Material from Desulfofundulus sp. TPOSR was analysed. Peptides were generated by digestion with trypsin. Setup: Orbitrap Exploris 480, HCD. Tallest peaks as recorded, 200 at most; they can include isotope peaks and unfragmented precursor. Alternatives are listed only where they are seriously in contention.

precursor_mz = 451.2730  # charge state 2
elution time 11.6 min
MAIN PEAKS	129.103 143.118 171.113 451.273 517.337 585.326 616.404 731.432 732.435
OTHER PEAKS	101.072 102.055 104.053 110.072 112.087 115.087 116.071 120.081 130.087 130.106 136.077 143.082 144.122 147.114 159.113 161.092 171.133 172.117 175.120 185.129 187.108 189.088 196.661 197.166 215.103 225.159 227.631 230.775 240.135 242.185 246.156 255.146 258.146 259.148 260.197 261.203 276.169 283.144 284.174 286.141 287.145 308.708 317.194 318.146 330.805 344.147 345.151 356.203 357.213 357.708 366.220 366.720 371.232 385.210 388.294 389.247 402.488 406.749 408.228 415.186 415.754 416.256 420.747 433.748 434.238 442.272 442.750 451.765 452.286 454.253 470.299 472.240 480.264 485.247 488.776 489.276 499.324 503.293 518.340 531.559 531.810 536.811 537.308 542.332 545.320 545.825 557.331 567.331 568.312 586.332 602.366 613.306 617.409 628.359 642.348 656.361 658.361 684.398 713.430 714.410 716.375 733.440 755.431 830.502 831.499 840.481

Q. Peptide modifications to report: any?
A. None to report.

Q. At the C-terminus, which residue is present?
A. Residue: lysine (K).

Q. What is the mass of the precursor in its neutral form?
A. Taking the proton mass 1.00728 off the m/z and then multiplying by 2 gives 900.531 Da.

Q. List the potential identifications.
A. AVDVEKIK
Confidence: very strong

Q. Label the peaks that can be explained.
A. Imm-E 102.06, y1-H2O 129.10, y1-NH3 130.09, y1-H2O iso1 130.11, a2 143.12, a2 iso1 144.12, y1 147.11, b2 171.11, b2 iso1 172.12, int(VD-CO) 187.11, int(VD) 215.10, a3 258.15, a3 iso1 259.15, y2 260.20, y2 iso1 261.20, b3 286.14, b3 iso1 287.15, y5++ 308.71, int(DVE) 344.15, int(DVE) iso1 345.15, y6-H2O++ 357.21, y6-NH3++ 357.71, y6++ 366.22, y6++ iso1 366.72, int(EKI) 371.23, b4 385.21, y3 388.29, y7-H2O++ 406.75, y7++ 415.75, y7++ iso1 416.26, precursor-H2O++ 442.27, precursor++ 451.27, int(VEKI) 470.30, int(DVEK) 472.24, y4-H2O 499.32, y4 517.34, y4 iso1 518.34, y5 616.40, y5 iso1 617.41, b6 642.35, y6-NH3 714.41, y6 731.43, y6 iso1 732.44, y6 iso2 733.44, b7 755.43, y7 830.50, y7 iso1 831.50

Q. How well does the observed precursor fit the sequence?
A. The theoretical value, m/z 451.2713, yields a relative error of +3.8 ppm.

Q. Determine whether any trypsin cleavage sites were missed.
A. No cut occurred after K6, so the count is 1.

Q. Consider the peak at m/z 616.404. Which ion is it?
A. At m/z 616.404: y5, corresponding to the last 5 residues (VEKIK), charge 1+.